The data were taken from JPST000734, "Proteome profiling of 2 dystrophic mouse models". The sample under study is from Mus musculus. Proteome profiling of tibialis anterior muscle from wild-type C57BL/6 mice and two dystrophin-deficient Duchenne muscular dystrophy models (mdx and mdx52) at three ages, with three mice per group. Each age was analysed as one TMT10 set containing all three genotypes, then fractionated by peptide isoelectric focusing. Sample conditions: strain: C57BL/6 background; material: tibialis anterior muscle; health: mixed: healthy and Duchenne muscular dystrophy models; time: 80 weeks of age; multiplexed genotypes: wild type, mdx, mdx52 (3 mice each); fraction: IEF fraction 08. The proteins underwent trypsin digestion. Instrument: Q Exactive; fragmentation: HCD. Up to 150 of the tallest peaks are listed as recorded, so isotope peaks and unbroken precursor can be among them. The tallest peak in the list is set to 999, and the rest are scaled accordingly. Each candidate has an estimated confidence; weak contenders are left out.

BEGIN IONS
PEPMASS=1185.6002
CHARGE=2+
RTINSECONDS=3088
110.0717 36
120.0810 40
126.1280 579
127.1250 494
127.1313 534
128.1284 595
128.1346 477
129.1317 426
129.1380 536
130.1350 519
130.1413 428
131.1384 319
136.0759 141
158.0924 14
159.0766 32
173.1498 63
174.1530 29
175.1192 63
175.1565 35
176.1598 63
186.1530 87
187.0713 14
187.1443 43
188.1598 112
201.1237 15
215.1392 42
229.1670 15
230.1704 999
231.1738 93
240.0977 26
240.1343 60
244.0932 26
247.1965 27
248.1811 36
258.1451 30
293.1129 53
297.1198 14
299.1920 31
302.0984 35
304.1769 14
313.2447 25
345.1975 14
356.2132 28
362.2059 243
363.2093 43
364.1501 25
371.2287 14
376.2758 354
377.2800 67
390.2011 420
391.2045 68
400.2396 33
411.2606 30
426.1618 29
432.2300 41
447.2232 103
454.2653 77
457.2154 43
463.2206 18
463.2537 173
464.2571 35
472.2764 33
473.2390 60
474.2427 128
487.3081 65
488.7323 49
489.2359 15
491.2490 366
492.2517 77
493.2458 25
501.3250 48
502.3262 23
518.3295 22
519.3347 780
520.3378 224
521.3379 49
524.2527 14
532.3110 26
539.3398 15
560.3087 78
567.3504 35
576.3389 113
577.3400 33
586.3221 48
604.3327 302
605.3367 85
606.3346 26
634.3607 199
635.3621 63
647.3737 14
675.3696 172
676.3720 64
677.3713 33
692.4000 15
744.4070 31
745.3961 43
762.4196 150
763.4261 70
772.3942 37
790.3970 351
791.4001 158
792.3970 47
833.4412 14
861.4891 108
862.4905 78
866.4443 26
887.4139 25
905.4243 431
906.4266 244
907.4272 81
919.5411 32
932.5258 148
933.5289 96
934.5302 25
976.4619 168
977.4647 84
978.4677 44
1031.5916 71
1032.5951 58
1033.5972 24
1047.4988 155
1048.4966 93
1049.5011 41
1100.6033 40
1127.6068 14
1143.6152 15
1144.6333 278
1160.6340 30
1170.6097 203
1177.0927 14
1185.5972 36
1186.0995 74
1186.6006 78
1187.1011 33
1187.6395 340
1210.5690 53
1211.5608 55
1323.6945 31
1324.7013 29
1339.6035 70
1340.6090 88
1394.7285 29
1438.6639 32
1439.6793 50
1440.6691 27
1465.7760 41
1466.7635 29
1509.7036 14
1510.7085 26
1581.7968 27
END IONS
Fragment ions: 230.1704 (intact tag) | 519.3347 (y(2)) | 128.1284 (reporter) | 126.1280 (reporter) | 129.1380 (reporter) | 127.1313 (reporter) | 130.1350 (reporter) | 127.1250 (reporter) | 128.1346 (reporter) | 905.4243 (b(6)) | 130.1413 (reporter) | 129.1317 (reporter) | 390.2011 (b(1)) | 491.2490 (b(2)) | 376.2758 (y(1)) | 790.3970 (b(5)) | 131.1384 (reporter) | 604.3327 (b(3)) | 906.4266 (b(6) M+1) | 362.2059 (a(1)) | 520.3378 (y(2) M+1) | 634.3607 (y(3)) | 463.2537 (a(2)) | 675.3696 (b(4)) | 976.4619 (b(7)) | 791.4001 (b(5) M+1) | 1047.4988 (b(8)) | 762.4196 (y(4)) | 932.5258 (y(6)) | 136.0759 (immonium Y) | 576.3389 (a(3)) | 861.4891 (y(5)) | 933.5289 (y(6) M+1) | 1048.4966 (b(8) M+1) | 231.1738 (intact tag M+1) | 1340.6090 (b(10) M+1) | 605.3367 (b(3) M+1) | 977.4647 (b(7) M+1) | 907.4272 (b(6) M+2) | 1186.6006 (prec++ M+2) | 862.4905 (y(5) M+1) | 492.2517 (b(2) M+1) | 1186.0995 (prec++ M+1) | 1031.5916 (y(7)) | 1339.6035 (b(10)) | 763.4261 (y(4) M+1) | 391.2045 (b(1) M+1) | 377.2800 (y(1) M+1) | 676.3720 (b(4) M+1) | 635.3621 (y(3) M+1) | 473.2390 (b(2)-H2O) | 1032.5951 (y(7) M+1) | 1210.5690 (b(9)) | 293.1129 (int. YE) | 1439.6793 (b(11) M+1) | 521.3379 (y(2) M+2) | 586.3221 (b(3)-H2O) | 501.3250 (y(2)-H2O) | 792.3970 (b(5) M+2) | 978.4677 (b(7) M+2) | 363.2093 (a(1) M+1) | 745.3961 (y(4)-NH3) | 187.1443 (int. TL-CO) | 215.1392 (int. TL) | 1049.5011 (b(8) M+2) | 1465.7760 (y(11)) | 1185.5972 (prec++) | 464.2571 (a(2) M+1) | 302.0984 (int. ADD) | 677.3713 (b(4) M+2) | 577.3400 (a(3) M+1) | 1187.1011 (prec++ M+3) | 1438.6639 (b(11)) | 159.0766 (int. AD-CO) | 744.4070 (y(4)-H2O) | 1323.6945 (y(9)) | 1160.6340 (y(8)) | 1394.7285 (y(10)) | 1324.7013 (y(9) M+1) | 244.0932 (int. QD) | 606.3346 (b(3) M+2) | 364.1501 (int. AYE) | 934.5302 (y(6) M+2) | 887.4139 (b(6)-H2O) | 1033.5972 (y(7) M+2) | 502.3262 (y(2)-H2O M+1) | 463.2206 (int. AYEV) | 1143.6152 (y(8)-NH3) | 1509.7036 (b(12)) | 647.3737 (a(4)) | 1177.0927 (prec-NH3++) | 187.0713 (int. AD)
First choice: [TMT6plex]-C[Carbamidomethyl]TLADDAAYEVAVQDE[Methyl]K[TMT6plex]
Match confidence: 0.90
Could also be: none close
PTMs: a TMT 6/10/11-plex tag on the N-terminus, carbamidomethylation on C1, methylation on E16 and a TMT 6/10/11-plex tag on K17; Chemical formula: C96[13C]8H166N22[15N]2O36S; Calculated monoisotopic mass: 2369.1826 Da; Precursor error: +1.4 ppm; Share of listed intensity explained: 83%; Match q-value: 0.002; Source protein: Myosin-binding protein C, fast-type (Mybpc2, Q5XKE0)